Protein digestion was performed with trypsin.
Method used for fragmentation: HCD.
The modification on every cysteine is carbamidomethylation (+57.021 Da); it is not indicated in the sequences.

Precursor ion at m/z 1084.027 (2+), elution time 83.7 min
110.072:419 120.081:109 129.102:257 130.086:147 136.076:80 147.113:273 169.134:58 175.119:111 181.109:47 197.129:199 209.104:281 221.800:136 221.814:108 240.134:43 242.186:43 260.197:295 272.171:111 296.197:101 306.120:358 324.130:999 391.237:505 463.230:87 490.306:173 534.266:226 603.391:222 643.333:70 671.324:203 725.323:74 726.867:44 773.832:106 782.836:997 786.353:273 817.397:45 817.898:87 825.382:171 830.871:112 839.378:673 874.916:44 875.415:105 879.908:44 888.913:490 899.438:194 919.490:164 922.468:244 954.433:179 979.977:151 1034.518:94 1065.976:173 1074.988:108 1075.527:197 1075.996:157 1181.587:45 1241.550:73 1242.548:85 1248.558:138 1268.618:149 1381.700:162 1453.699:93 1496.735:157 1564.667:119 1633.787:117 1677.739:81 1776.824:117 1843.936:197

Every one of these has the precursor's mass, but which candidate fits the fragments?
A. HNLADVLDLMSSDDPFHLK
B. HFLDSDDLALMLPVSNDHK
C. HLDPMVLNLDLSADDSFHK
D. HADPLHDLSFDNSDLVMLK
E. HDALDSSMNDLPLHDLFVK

The answer is D.

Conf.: 0.99
Fragment matches: y1 at 147.11 | y2 at 260.20 | y3 at 391.24 | y4 at 490.31 | y5 at 603.39 | y8 at 919.49 | y9 at 1034.52 | y10 at 1181.59 | y11 at 1268.62 | y12 at 1381.70 | y13 at 1496.74 | y14 at 1633.79 | y14++ at 817.40 | y16 at 1843.94 | y16++ at 922.47 | y17++ at 979.98 | b2 at 209.10 | b3 at 324.13 | b5 at 534.27 | b6 at 671.32 | b7 at 786.35 | b8 at 899.44 | b11 at 1248.56 | b13++ at 725.32 | b14 at 1564.67 | b14++ at 782.84 | b15 at 1677.74 | b15++ at 839.38 | b16 at 1776.82 | b16++ at 888.91 | b17++ at 954.43 | y1-H2O at 129.10 | y1-NH3 at 130.09 | y2-H2O at 242.19 | b3-H2O at 306.12 | b14-H2O++ at 773.83 | b15-NH3++ at 830.87 | b16-H2O++ at 879.91 | a2 at 181.11 | a6 at 643.33 | DPLH internal at 463.23 | imm H at 110.07 | imm F at 120.08 | y14++ isotope at 817.90